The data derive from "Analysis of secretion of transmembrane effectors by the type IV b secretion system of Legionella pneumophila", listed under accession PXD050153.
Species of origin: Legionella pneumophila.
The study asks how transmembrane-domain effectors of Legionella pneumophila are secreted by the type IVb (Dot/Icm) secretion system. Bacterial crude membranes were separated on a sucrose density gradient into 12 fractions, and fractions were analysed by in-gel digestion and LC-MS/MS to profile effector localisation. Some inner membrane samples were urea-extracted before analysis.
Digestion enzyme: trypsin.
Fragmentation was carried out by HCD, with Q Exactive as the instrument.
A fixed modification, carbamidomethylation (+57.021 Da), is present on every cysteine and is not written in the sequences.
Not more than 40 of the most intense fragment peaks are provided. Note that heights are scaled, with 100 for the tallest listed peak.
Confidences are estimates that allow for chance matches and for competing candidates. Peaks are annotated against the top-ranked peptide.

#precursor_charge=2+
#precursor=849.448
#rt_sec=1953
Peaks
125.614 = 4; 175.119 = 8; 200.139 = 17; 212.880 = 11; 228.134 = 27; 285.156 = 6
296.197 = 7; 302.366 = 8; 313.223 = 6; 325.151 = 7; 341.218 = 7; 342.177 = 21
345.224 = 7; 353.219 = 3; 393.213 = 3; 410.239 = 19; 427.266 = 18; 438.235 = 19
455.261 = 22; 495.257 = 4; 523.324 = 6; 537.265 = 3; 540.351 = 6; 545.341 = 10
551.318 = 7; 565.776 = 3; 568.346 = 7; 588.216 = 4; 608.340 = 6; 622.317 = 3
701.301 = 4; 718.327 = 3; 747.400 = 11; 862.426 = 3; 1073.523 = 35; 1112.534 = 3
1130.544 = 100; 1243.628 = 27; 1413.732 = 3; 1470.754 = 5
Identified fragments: 175.119 (y1), 200.139 (a2), 228.134 (b2), 285.156 (b3), 325.151 (b4-NH3), 341.218 (int LGGL), 342.177 (b4), 345.224 (y3), 427.266 (y4-NH3), 438.235 (b5-NH3), 455.261 (b5), 537.265 (y10²⁺), 540.351 (a6), 545.341 (y5), 551.318 (b6-NH3), 565.776 (y11²⁺), 568.346 (b6), 608.340 (b7-NH3), 622.317 (y12²⁺), 747.400 (y7), 862.426 (y8), 1073.523 (y10), 1112.534 (y11-H2O), 1130.544 (y11), 1243.628 (y12), 1413.732 (y14), 1470.754 (y15)
Candidates:
  NLGGLIGPNDSDTVAVR (near certain)
PTMs: none
Formula: C71H120N22O26
Calculated mass: 1696.8744 Da
Share of listed intensity explained: 83%
Order not fixed by the main ion series: N1-L2, P8-N9, S11-D12, T13-V14, A15-V16